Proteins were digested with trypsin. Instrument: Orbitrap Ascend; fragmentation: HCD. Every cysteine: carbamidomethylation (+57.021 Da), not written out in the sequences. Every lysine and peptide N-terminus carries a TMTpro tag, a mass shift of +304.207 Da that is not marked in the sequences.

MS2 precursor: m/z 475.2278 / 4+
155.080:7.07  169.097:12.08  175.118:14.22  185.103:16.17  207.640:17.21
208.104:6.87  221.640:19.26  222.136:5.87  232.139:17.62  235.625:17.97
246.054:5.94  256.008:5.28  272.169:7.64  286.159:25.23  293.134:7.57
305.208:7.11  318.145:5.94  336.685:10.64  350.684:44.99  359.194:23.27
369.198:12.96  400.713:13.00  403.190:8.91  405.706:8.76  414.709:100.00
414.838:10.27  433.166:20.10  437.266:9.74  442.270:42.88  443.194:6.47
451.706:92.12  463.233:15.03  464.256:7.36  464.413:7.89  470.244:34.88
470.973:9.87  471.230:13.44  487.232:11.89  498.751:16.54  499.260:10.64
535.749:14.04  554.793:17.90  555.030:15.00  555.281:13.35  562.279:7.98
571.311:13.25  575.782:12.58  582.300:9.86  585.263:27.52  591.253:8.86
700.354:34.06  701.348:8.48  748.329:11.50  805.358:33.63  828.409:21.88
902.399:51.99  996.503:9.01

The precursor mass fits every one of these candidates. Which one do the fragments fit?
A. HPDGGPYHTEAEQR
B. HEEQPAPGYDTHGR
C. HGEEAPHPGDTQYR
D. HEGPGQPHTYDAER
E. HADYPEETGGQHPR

B - HEEQPAPGYDTHGR. Series b and y, matched ions: 3 for A, 24 for B, 8 for C, 6 for D and 4 for E.

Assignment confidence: 0.99
Matched peaks:
- 175.118: y1+
- 232.139: y2+
- 369.198: y3+
- 185.103: y3++
- 470.244: y4+
- 235.625: y4++
- 585.263: y5+
- 293.134: y5++
- 748.329: y6+
- 805.358: y7+
- 902.399: y8+
- 451.706: y8++
- 487.232: y9++
- 535.749: y10++
- 442.270: b1+
- 221.640: b1++
- 571.311: b2+
- 286.159: b2++
- 700.354: b3+
- 350.684: b3++
- 828.409: b4+
- 414.709: b4++
- 463.233: b5++
- 996.503: b6+
- 498.751: b6++
- 575.782: b8++
- 443.194: y8-NH3++
- 405.706: b4-H2O++
- 470.973: precursor-NH3++++
- 155.080: int PG
- 169.097: int PA
- 318.145: int PGY
- 433.166: int PGYD